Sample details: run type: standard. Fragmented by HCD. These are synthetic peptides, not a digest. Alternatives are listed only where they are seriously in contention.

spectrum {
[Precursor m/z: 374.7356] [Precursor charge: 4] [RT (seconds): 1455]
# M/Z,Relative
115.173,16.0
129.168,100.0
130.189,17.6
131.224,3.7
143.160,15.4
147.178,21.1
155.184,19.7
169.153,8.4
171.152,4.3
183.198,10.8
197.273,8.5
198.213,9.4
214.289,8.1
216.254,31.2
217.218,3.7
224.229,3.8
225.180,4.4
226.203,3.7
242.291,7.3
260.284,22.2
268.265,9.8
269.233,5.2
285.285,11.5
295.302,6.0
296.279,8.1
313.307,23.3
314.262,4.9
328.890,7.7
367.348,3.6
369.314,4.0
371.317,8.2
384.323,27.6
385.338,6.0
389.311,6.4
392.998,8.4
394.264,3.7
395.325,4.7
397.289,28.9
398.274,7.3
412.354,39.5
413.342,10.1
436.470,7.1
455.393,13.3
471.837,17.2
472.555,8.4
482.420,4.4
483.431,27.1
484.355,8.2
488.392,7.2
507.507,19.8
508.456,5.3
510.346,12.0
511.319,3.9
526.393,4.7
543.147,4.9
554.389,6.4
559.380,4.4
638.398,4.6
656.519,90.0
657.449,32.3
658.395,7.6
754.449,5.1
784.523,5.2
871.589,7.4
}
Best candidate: KIAVAAASKPAVEIK
Confidence in the match: toss-up, 60%
Other candidates: none of these (toss-up, 40%)
Peak assignments: 638.398 -> y6-18